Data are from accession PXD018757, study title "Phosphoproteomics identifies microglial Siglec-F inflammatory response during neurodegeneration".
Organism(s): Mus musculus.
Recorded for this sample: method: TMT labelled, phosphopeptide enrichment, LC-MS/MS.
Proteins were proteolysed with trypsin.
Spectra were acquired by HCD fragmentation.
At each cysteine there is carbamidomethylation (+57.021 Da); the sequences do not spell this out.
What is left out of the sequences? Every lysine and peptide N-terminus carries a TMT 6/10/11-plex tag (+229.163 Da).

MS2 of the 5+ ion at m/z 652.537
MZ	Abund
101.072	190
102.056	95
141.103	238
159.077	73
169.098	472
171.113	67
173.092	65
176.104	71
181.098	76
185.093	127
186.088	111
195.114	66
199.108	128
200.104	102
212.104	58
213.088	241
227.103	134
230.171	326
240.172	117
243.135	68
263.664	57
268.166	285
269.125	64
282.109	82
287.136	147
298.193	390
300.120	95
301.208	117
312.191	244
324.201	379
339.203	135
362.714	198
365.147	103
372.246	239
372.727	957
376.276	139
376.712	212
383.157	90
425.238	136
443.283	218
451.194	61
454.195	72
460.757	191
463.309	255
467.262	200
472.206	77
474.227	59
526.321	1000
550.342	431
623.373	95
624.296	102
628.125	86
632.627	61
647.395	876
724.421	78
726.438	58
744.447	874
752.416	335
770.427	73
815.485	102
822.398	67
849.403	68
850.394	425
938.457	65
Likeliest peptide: AAAT[Phospho]PEPAVAQPDSTALEGATGQAPPSSK
Est. probability: 0.90
Mods: phosphorylation on T4
Molecular formula: C131[13C]8H227N34[15N]2O51P
Monoisotopic mass: 3257.6223 Da
From protein: CaM kinase-like vesicle-associated protein (Camkv, Q3UHL1)
Organism: Mus musculus
Order not fixed by the main ion series: P5-E6, P7-Q23
Fragment ions: 101.072: immonium Q, 102.056: immonium E, 141.103: internal PA-CO, 159.077: internal TG, 169.098: internal PA, 171.113: internal AV, 173.092: internal TA, 185.093: internal PS, 186.088: internal GQ, 195.114: internal PP, 199.108: internal PE-CO, 200.104: internal AQ, 213.088: internal PD, 227.103: internal PE, 230.171: whole tag, 243.135: internal LE, 268.166: internal PAV, 269.125: internal TGQ-H2O, 282.109: internal PDS-H2O, 287.136: internal TGQ, 300.120: internal PDS, 301.208: b1, 324.201: y4++, 339.203: internal PAVA, 372.246: b2, 372.727: y5++, 376.276: y1, 443.283: b3, 463.309: y2, 467.262: internal PAVAQ, 472.206: internal PDSTA, 526.321: b4-H3PO4, 550.342: y3, 623.373: b5-H3PO4, 624.296: b4, 647.395: y4, 726.438: y5-H2O, 744.447: y5, 752.416: b6-H3PO4, 815.485: y6, 822.398: a6, 850.394: b6